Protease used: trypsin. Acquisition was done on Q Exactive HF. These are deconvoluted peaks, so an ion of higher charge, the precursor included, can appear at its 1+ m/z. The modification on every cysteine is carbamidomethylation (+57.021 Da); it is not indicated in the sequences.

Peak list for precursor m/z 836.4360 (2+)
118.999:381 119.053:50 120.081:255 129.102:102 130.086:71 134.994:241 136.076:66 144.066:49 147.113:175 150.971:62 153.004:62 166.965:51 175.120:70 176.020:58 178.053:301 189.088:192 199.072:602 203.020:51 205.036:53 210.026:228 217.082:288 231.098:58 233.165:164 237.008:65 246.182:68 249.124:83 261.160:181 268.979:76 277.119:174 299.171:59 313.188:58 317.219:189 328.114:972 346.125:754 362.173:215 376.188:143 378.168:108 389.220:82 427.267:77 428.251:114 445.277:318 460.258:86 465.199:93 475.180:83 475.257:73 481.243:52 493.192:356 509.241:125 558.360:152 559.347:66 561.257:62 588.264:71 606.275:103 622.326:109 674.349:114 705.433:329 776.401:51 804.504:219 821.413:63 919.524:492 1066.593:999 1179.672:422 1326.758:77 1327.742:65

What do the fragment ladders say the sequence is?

Precursor neutral mass is 1670.857 Da (m/z 836.4360, charge state 2+).

The y-ion series, read from the C-terminus, with a start of 19.018 (water plus a proton):
y1 147.113: +128.095 = K
y2 246.182: +99.069 = V
y3 317.219: +71.037 = A
y4 445.277: +128.058 = Q
y5 558.360: +113.083 = L/I
y6 705.433: +147.073 = F
y7 804.504: +99.071 = V
y8 919.524: +115.020 = D
y9 1066.593: +147.069 = F
y10 1179.672: +113.079 = L/I
y11 1326.758: +147.086 = F
Subtracting the last y ion from MH+: 345.11 = an open gap

b ions read from the N-terminal end; the starting point is a proton (1.007):
b2 217.082: +216.075 = possibly D + T, or E + S
b3 346.125: +129.043 = E
b4 493.192: +147.067 = F
b5 606.275: +113.083 = L/I

The steps fix [216.075 Da]EFLFDVFLQAVK, where a mass stands for residues that they leave open. L = Leu or Ile.

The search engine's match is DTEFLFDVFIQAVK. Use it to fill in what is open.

Gap 216.075 -> DT (216.075)
Its calculated mass is 1670.856 Da, and the precursor gives 1670.857.

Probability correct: 99%
Peak annotations: immonium F 120.081 | y1-H2O 129.102 | y1-NH3 130.086 | y1 147.113 | a2 189.088 | b2-H2O 199.072 | b2 217.082 | int(TE) 231.098 | int(FL-CO) 233.165 | y2 246.182 | int(EF-CO) 249.124 | int(FL) 261.160 | int(EF) 277.119 | int(QAV) 299.171 | int(IQA) 313.188 | y3 317.219 | b3-H2O 328.114 | b3 346.125 | int(FDV) 362.173 | int(LFD) 376.188 | int(TEF) 378.168 | int(FIQ) 389.220 | y4-H2O 427.267 | y4-NH3 428.251 | y4 445.277 | int(FIQA) 460.258 | a4 465.199 | b4-H2O 475.180 | int(LFDV) 475.257 | b4 493.192 | int(FDVF) 509.241 | y5 558.360 | b5-H2O 588.264 | b5 606.275 | y6 705.433 | y7 804.504 | y8 919.524 | y9 1066.593 | y10 1179.672 | y11 1326.758